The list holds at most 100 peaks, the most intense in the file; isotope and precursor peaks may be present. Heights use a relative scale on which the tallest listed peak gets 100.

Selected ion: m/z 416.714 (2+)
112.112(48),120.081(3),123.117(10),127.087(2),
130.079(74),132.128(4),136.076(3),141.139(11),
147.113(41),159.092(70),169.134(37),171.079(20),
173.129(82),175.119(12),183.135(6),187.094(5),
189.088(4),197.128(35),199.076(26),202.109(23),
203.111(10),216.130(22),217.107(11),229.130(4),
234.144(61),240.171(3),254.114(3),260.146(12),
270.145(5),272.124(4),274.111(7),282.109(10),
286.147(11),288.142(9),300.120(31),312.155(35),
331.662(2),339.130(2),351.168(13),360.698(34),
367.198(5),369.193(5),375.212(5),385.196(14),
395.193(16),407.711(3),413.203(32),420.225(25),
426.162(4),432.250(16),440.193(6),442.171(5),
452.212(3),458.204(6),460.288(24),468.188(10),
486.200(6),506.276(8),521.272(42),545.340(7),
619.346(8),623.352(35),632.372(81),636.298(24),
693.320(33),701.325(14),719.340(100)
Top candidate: [Delta:H(2)C(2)]-IGDTWSK - strong, 85%
PTMs: an acetaldehyde adduct on the N-terminus; Monoisotopic mass: 831.4127 Da; Explained intensity: 37%; Observed mass: 831.413 Da
Fragment matches: 112.112 (a1); 147.113 (y1); 159.092 (imm. W); 169.134 (a2); 197.128 (b2); 234.144 (y2); 312.155 (b3); 395.193 (b4-H2O); 407.711 (precursor-H2O^2); 413.203 (b4); 420.225 (y3); 521.272 (y4); 636.298 (y5); 693.320 (y6)

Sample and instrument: The sample analysed here came from Homo sapiens. The study tests whether human amniotic fluid glycoproteins bind the macrophage galactose-type C-type lectin (MGL, CLEC10A), a possible immunoregulatory route during pregnancy. Amniotic fluid proteins were isolated by MGL pull-down and by the GalNAc-binding lectins WFL and VVL, and identified by LC-MS/MS. MGL-isolated proteins were also separated by gel into fractions. Conditions of this sample: material: amniotic fluid. enzyme=trypsin. The instrument in this experiment was Orbitrap Exploris 480.